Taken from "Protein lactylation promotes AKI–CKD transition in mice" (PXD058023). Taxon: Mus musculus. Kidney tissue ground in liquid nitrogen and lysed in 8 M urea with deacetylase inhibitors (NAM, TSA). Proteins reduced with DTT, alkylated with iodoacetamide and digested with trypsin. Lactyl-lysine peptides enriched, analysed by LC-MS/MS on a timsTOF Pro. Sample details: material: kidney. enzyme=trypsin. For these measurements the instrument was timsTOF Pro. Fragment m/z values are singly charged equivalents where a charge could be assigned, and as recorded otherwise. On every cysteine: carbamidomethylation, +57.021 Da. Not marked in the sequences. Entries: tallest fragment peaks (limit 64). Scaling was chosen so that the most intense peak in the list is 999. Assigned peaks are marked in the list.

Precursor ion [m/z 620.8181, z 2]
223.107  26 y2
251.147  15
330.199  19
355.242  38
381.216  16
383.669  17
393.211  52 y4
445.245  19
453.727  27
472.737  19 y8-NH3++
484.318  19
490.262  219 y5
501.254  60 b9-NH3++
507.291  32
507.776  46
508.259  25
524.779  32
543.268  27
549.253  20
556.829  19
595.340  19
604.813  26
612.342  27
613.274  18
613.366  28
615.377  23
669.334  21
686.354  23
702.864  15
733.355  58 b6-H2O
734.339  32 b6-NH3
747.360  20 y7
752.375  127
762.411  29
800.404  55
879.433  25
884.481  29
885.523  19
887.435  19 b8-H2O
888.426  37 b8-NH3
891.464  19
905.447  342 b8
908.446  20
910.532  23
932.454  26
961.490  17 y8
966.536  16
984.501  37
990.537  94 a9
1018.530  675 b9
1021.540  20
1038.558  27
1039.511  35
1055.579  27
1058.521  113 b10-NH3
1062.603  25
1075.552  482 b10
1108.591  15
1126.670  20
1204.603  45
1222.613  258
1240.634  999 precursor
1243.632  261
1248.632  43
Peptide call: AAHK[hydroxyisobutyryl]QEPGLGF (confidence 90%)
PTMs: hydroxyisobutyrylation on K4
Molecular formula: C56H85N15O17
Theoretical neutral mass: 1239.6248 Da
Precursor error: -2.5 ppm
Backbone bonds with an ion: 7 of 10
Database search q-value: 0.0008
Source protein: Medium-chain specific acyl-CoA dehydrogenase, mitochondrial (Acadm, P45952)
Location: 27-37
Species: Mus musculus
Cleavage: one end was not made by the enzyme
Stretches of unproven order: A1-H3, Q5-E6